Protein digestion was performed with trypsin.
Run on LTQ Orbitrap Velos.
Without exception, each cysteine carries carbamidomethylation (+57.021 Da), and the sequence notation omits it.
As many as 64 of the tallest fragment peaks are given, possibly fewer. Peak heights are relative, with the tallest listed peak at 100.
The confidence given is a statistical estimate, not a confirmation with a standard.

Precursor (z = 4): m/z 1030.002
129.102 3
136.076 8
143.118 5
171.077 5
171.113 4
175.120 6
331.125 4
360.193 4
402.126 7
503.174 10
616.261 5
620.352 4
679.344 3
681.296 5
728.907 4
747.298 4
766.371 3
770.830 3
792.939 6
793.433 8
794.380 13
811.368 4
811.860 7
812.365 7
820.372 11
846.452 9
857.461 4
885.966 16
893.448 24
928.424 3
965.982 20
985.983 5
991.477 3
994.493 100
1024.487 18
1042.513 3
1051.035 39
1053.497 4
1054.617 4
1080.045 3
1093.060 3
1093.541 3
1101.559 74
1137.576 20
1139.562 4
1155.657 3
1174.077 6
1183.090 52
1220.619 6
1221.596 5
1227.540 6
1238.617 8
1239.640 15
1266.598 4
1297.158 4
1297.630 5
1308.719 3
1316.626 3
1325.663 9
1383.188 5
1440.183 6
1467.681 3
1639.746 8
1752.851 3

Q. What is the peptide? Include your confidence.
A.
- VASGNDHLVMLTNDGDLYTLGCGEQGQLGRVPELFANR (99%)

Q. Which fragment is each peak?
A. {"994.493": "y18^2", "1101.559": "y20^2", "1183.090": "y21^2", "1051.035": "y19^2", "893.448": "b9", "965.982": "y17^2", "1137.576": "b11", "1024.487": "b10", "885.966": "y16^2", "1239.640": "y22^2", "794.380": "b8", "820.372": "b16^2", "1325.663": "y24^2", "846.452": "y7", "1238.617": "b12", "136.076": "immonium Y", "1639.746": "b16", "812.365": "b16-NH3^2 iso1", "402.126": "int. NDGD", "811.860": "b16-NH3^2", "792.939": "y14^2", "1174.077": "y21-H2O^2", "1440.183": "y26^2", "1220.619": "b12-H2O", "175.120": "y1", "1221.596": "b12-NH3", "681.296": "b7", "143.118": "a2", "985.983": "y18-NH3^2", "1383.188": "y25^2", "171.113": "b2", "1297.158": "y23^2", "728.907": "y13^2", "857.461": "y15^2", "811.368": "b16-H2O^2", "620.352": "y5", "331.125": "int. TND", "1042.513": "y19-NH3^2", "1093.060": "y20-NH3^2", "1467.681": "b14", "1752.851": "b17"}

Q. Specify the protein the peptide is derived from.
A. Regulator of chromosome condensation (Rcc1, Q8VE37), residues 177 to 214.

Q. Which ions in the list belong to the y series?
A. y1, y5, y7, y13, y14, y15, y16, y17, y18, y19, y20, y21, y22, y23, y24, y25 and y26.

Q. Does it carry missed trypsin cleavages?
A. 1 skipped, after R30.